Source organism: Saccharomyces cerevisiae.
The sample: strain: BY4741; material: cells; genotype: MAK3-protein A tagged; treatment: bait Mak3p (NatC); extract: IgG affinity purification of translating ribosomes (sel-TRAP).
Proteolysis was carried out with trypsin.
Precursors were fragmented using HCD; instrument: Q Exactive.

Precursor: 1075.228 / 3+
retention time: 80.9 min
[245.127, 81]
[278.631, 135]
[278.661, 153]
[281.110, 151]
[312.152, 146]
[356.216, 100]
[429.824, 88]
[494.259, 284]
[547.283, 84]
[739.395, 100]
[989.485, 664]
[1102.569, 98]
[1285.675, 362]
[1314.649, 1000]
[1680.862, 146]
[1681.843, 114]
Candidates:
1. QIGFTPELTGLQPVDISLPDIPNSSSGAELK - 0.60
2. anything else - 0.40
Peak assignments:
ion	m/z
internal PVD	312.15
b5	547.28
y10	989.49
y11	1102.57
b12	1285.68
y13	1314.65